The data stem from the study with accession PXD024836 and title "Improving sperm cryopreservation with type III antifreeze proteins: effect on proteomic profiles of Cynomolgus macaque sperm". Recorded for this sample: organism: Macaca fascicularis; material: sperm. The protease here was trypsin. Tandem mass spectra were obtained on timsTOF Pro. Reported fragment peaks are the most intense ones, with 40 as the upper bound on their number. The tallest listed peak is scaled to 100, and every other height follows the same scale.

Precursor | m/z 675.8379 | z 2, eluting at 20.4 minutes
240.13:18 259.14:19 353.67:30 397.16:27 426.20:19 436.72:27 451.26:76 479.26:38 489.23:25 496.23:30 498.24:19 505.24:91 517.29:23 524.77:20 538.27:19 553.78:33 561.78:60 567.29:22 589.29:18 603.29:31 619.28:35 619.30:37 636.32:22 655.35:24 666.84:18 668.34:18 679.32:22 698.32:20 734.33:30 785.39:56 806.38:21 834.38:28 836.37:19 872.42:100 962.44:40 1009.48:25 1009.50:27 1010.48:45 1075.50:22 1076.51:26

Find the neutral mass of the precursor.
1349.661 Da; that is (m/z − 1.00728) times 2.

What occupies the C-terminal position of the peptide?
K, that is, lysine.

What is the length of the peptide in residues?
Number of residues: 11.

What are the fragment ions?
| m/z | ion |
|---|---|
| 517.29 | y4 |
| 785.39 | y6 |
| 872.42 | y7 |
| 436.72 | y7²⁺ |
| 1009.50 | y8 |
| 505.24 | y8²⁺ |
| 561.78 | y9²⁺ |
| 619.30 | y10²⁺ |
| 479.26 | b4 |
| 834.38 | b7 |
| 962.44 | b8 |
| 538.27 | b9²⁺ |
| 496.23 | y8-H2O²⁺ |
| 679.32 | b6-H2O |
| 666.84 | parent-H2O²⁺ |

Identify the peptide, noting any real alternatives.
LDIHSMHQLEK, probability 0.99